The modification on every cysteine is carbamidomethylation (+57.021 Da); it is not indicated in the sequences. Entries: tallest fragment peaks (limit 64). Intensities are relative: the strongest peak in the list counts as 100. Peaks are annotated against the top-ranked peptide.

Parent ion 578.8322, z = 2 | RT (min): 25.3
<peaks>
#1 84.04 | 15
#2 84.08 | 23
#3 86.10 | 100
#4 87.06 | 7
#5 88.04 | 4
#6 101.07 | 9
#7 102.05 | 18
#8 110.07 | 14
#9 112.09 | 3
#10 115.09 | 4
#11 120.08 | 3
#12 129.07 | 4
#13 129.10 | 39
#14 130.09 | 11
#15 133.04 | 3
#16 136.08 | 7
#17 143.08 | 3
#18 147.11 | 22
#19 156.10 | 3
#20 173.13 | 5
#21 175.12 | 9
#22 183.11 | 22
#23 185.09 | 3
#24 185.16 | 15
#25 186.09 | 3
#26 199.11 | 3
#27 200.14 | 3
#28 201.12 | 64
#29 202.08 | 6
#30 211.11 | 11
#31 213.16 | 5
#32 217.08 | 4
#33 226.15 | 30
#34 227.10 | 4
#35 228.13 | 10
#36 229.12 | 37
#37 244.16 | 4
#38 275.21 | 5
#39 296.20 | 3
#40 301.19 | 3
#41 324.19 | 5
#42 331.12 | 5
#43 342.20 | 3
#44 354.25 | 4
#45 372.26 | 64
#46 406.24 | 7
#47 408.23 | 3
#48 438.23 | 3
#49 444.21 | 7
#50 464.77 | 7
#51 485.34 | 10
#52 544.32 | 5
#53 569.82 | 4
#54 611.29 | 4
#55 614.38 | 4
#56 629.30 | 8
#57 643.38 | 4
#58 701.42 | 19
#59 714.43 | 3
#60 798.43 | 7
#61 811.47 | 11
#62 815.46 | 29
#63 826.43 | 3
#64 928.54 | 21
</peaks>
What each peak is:
147.11	y1
275.21	y2
372.26	y3
485.34	y4
614.38	y5
701.42	y6
815.46	y7
408.23	y7++
928.54	y8
464.77	y8++
229.12	b2
342.20	b3
129.10	y1-H2O
130.09	y1-NH3
354.25	y3-H2O
798.43	y7-NH3
211.11	b2-H2O
324.19	b3-H2O
438.23	b4-H2O
102.05	a1
201.12	a2
569.82	prec-H2O++
185.16	int(VI-CO)
200.14	int(IN-CO)
202.08	int(NS)
213.16	int(VI)
217.08	int(SE)
226.15	int(PK)
228.13	int(IN)
331.12	int(NSE)
444.21	int(INSE)
84.04	imm(E-H2O)
84.08	imm(K-NH3)
86.10	imm(L/I)
87.06	imm(N)
Interpretation: EVINSEIPKK
Estimated confidence: 99%
Elemental formula: C51H89N13O17
Theoretical neutral mass: 1155.6499 Da
Precursor error: -0.1 ppm

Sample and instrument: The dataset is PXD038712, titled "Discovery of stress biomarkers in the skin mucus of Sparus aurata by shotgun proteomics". Sampled organism(s): Sparus aurata. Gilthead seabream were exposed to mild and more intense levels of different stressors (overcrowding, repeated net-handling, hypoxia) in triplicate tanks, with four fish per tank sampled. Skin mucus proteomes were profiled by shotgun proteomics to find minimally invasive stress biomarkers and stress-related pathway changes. Recorded for this sample: material: skin mucus; treatment: hypoxia. Enzyme used for proteolysis: trypsin. Recorded on Q Exactive.